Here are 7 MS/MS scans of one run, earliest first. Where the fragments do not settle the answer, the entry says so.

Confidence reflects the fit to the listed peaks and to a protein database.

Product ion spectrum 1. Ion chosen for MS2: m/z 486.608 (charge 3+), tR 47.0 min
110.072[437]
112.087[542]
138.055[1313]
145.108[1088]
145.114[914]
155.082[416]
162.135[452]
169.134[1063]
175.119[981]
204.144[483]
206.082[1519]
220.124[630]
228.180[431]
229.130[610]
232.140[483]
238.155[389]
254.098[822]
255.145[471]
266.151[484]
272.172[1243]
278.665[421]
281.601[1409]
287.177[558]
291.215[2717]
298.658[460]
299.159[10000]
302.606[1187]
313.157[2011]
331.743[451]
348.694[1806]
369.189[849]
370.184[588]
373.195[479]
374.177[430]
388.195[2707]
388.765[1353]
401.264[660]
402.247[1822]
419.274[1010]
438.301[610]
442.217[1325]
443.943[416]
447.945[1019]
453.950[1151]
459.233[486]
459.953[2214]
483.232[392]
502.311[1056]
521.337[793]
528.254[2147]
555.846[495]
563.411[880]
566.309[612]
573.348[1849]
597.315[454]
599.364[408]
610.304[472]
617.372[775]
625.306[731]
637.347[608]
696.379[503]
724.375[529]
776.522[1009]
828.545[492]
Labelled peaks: 291.215 (y1 +K(+144.10)); 563.411 (y2 +K(+144.10)); 331.743 (y3(2+) +V); 776.522 (y4 +N); 388.765 (y4(2+)); 438.301 (y5(2+) +V); 232.140 (b1 +(+144.10)-S); 521.337 (y7-98(2+)); 388.195 (b3-98); 204.144 (a1); 453.950 (precursor-98(3+)); 145.108 (whole tag)
Possible identities:
  (+144.10)-SSS(+79.97)PVNVK(+144.10)K(+144.10) 0.90
  (+144.10)-SS(+79.97)SPVNVK(+144.10)K(+144.10) 0.05
Positional isomers that this scan does not fully resolve.
Bonds covered: 6 of 8
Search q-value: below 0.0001

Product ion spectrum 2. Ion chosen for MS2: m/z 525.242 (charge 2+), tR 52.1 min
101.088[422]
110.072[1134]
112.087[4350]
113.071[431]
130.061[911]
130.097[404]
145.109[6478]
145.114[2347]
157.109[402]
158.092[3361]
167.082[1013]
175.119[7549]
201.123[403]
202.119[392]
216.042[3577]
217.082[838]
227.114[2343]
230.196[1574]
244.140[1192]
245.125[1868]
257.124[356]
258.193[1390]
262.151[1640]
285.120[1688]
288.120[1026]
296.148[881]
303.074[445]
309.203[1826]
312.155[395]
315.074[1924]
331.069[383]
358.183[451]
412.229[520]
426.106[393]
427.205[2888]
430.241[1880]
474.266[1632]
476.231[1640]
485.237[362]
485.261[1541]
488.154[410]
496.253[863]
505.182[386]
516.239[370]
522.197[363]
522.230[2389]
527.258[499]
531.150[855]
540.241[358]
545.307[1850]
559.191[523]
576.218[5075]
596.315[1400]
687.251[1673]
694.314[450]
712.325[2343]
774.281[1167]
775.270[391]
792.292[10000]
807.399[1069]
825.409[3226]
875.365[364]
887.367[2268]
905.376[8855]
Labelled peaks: 175.119 (y1 +R); 262.151 (y2 +S); 505.182 (y3 +Y(+79.97)); 576.218 (y4 +A); 792.292 (y6 +SE); 258.193 (b1 +(+144.10)-L); 474.266 (b3 +SE); 545.307 (b4 +A); 875.365 (b6 +Y(+79.97)S); 157.109 (y1-18); 158.092 (y1-17); 244.140 (y2-18); 245.125 (y2-17); 488.154 (y3-17); 559.191 (y4-17); 687.251 (y5-18); 774.281 (y6-18); 775.270 (y6-17); 230.196 (a1); 516.239 (precursor-18(2+)); 288.120 (int. SEA); 531.150 (int. SEAY(+79.97)); 112.087 (Imm-R-17); 216.042 (Imm-Y(ph)); 145.109 (whole tag)
Possible identities:
  (+144.10)-LSEAY(+79.97)SR 0.99
Bonds covered: 5 of 6
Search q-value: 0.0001

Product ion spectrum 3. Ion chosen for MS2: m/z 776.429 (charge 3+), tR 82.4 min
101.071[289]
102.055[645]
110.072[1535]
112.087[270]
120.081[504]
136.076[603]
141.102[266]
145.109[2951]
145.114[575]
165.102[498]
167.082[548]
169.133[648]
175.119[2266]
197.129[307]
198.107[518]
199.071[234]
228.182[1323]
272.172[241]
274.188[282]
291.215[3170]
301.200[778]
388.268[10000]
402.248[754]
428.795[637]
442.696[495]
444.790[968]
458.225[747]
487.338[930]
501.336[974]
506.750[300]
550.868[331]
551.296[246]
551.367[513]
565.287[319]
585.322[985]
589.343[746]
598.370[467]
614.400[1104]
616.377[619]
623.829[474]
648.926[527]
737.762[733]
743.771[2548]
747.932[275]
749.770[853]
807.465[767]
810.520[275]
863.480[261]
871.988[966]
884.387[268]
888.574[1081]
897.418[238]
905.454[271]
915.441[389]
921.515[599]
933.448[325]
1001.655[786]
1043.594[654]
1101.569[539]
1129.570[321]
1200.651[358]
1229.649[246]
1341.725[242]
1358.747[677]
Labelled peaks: 291.215 (y1 +K(+144.10)); 388.268 (y2 +P); 487.338 (y3 +V); 616.377 (y4 +E); 888.574 (y5 +K(+144.10)); 444.790 (y5(2+)); 1001.655 (y6 +L); 501.336 (y6(2+)); 550.868 (y7(2+) +V); 648.926 (y9(2+) +PV); 274.188 (y1-17); 598.370 (y4-18); 585.322 (b4-18); 933.448 (b8-98); 1129.570 (b10-98); 565.287 (b10-98(2+)); 1341.725 (b12-98); 807.465 (b13-98(2+)); 871.988 (b14-98(2+)); 921.515 (b15-98(2+)); 743.771 (precursor-98(3+)); 169.133 (int. PV-28); 197.129 (int. PV); 402.248 (int. K(+144.10)E); 614.400 (int. VLK(+144.10)E); 810.520 (int. PVVLK(+144.10)E); 102.055 (Imm-E); 112.087 (Imm-R-17); 145.109 (whole tag)
Possible identities:
  (+144.10)-RTNSSSSS(+79.97)PVVLK(+144.10)EVPK(+144.10) 0.30
  (+144.10)-RTNS(+79.97)SSSSPVVLK(+144.10)EVPK(+144.10) 0.20
  (+144.10)-RTNSSS(+79.97)SSPVVLK(+144.10)EVPK(+144.10) 0.15
  (+144.10)-RTNSS(+79.97)SSSPVVLK(+144.10)EVPK(+144.10) 0.10
Positional isomers that this scan does not fully resolve.

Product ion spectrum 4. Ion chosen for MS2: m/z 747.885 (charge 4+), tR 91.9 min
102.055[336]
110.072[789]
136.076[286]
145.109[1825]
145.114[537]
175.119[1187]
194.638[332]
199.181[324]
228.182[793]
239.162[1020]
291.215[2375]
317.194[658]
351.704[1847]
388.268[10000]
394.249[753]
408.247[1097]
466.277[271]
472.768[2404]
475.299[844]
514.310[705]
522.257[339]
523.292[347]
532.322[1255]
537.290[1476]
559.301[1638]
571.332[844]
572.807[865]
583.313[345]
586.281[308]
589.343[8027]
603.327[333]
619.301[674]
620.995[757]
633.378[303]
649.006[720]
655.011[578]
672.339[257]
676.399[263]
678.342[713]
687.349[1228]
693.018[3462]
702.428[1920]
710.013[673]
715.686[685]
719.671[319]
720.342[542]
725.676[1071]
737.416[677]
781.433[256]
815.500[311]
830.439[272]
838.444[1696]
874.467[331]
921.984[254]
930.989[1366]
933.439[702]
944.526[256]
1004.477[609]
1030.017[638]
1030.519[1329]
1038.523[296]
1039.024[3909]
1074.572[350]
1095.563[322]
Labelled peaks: 291.215 (y1 +K(+144.10)); 388.268 (y2 +P); 194.638 (y2(2+)); 475.299 (y3 +S); 532.322 (y4 +G); 589.343 (y5 +G); 702.428 (y6 +I); 815.500 (y7 +L); 874.467 (y15(2+)); 583.313 (y15(3+)); 633.378 (b3 +(+144.10)-SK(+144.10)E); 317.194 (b3(2+)); 1030.017 (b15(2+)); 514.310 (y4-18); 571.332 (y5-18); 351.704 (b4-98(2+)); 408.247 (b5-98(2+)); 1038.523 (b16-98(2+)); 102.055 (Imm-E); 145.109 (whole tag); 1030.519 (b15(2+) 13C)
Possible identities:
  (+144.10)-SK(+144.10)ES(+79.97)LQEAGK(+144.10)SDANTDLIGGSPK(+144.10) 0.85
Bonds covered: 10 of 22
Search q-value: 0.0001

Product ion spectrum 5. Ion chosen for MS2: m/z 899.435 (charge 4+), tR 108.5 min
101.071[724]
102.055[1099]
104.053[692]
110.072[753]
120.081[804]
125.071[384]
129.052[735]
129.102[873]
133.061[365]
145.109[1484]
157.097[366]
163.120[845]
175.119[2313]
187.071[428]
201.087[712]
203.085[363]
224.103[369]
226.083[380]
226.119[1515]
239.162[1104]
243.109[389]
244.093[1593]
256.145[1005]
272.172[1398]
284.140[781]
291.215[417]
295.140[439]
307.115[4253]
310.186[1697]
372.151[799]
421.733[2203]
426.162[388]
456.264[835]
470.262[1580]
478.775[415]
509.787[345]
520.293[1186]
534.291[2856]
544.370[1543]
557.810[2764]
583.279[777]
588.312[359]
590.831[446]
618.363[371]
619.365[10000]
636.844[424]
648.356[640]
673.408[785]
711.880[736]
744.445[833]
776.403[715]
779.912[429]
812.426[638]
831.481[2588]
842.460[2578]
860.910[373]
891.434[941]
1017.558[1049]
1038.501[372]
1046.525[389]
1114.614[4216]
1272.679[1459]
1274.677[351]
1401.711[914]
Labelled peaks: 175.119 (y1 +R); 272.172 (y2 +P); 544.370 (y3 +K(+144.10)); 673.408 (y4 +E); 744.445 (y5 +A); 831.481 (y6 +S); 1017.558 (y7 +W); 1114.614 (y8 +P); 557.810 (y8(2+)); 1272.679 (y10 +GT); 636.844 (y10(2+)); 1401.711 (y11 +E); 619.365 (b3 +(+144.10)-SK(+144.10)D); 310.186 (b3(2+)); 583.279 (b8(2+)); 860.910 (b13(2+)); 842.460 (b6-98); 421.733 (b6-98(2+)); 470.262 (b7-98(2+)); 534.291 (b8-98(2+)); 590.831 (b9-98(2+)); 711.880 (b11-98(2+)); 776.403 (b12-98(2+)); 129.102 (int. GV-28); 157.097 (int. GV); 187.071 (int. AD); 201.087 (int. EA); 203.085 (int. AM); 226.119 (int. PQ); 243.109 (int. NQ); 244.093 (int. ADG); 256.145 (int. PW-28); 284.140 (int. PW); 372.151 (int. NQE); 101.071 (Imm-Q); 102.055 (Imm-E); 104.053 (Imm-M); 145.109 (whole tag)
Possible identities:
  (+144.10)-SK(+144.10)DPGS(+79.97)PQLNQEAMADGVEGTPWSAEK(+144.10)PR 0.99
Bonds covered: 13 of 28
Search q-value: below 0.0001

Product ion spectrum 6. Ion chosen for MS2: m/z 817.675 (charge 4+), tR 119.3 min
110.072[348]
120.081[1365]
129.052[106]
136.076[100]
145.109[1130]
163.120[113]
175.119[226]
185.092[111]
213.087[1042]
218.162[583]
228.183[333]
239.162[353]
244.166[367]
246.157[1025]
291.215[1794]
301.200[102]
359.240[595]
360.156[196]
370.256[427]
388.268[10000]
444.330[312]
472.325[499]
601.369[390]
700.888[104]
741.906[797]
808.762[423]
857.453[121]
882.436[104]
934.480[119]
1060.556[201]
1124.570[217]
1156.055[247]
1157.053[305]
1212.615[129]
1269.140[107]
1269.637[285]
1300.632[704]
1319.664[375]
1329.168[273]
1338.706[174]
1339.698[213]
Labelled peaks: 291.215 (y1 +K(+144.10)); 388.268 (y2 +P); 246.157 (b1 +(+144.10)-T); 359.240 (b2 +L); 472.325 (b3 +L); 601.369 (b4 +E); 370.256 (y2-18); 1124.570 (y19-18(2+)); 741.906 (b12-98(2+)); 218.162 (a1); 444.330 (a3); 185.092 (int. PD-28); 213.087 (int. PD); 360.156 (int. FPD); 120.081 (Imm-F); 145.109 (whole tag)
Possible identities:
  (+144.10)-TLLEAENSRLQT(+79.97)PGRSSQASLGFPDPK(+144.10) 0.60
  (+144.10)-TLLEAENS(+79.97)RLQTPGRSSQASLGFPDPK(+144.10) 0.25
Positional isomers that this scan does not fully resolve.

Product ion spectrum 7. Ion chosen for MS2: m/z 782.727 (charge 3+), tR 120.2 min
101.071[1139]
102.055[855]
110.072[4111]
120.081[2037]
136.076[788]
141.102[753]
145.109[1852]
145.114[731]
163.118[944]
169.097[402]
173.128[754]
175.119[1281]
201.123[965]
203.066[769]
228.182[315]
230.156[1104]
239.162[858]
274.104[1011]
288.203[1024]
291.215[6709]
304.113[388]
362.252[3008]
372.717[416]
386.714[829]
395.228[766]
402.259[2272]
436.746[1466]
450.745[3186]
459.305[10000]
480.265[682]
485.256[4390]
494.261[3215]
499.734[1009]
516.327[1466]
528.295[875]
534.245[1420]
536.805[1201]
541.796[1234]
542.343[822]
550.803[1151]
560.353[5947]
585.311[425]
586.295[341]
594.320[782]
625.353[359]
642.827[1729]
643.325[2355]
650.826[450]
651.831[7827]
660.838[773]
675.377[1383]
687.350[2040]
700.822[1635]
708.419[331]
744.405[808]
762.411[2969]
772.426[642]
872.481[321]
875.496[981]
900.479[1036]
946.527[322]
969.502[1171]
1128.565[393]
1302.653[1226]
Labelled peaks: 291.215 (y1 +K(+144.10)); 362.252 (y2 +A); 459.305 (y3 +P); 230.156 (y3(2+)); 560.353 (y4 +T); 675.377 (y5 +D); 762.411 (y6 +S); 875.496 (y7 +L); 946.527 (y8 +A); 402.259 (b2 +(+144.10)-TR); 499.734 (b7(2+)); 700.822 (b11(2+)); 542.343 (y4-18); 744.405 (y6-18); 625.353 (b5-98); 772.426 (b6-98); 386.714 (b6-98(2+)); 900.479 (b7-98); 450.745 (b7-98(2+)); 494.261 (b8-98(2+)); 534.245 (b8-18(2+)); 550.803 (b9-98(2+)); 594.320 (b10-98(2+)); 1302.653 (b11-98); 651.831 (b11-98(2+)); 687.350 (b12-98(2+)); 141.102 (int. PA-28); 169.097 (int. PA); 173.128 (int. SL-28); 201.123 (int. SL); 203.066 (int. SD); 274.104 (int. SDA); 304.113 (int. SDT); 101.071 (Imm-Q); 120.081 (Imm-F); 145.109 (whole tag)
Possible identities:
  (+144.10)-TRPGS(+79.97)FQSLSDALSDTPAK(+144.10) 0.98
Bonds covered: 10 of 18
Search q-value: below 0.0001

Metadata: The sample was prepared from Mus musculus. The sample: material: primary astrocytes; extract: singly phosphorylated peptides; fraction: 2. Proteins were subjected to digestion with trypsin. The measurements were made on Q Exactive.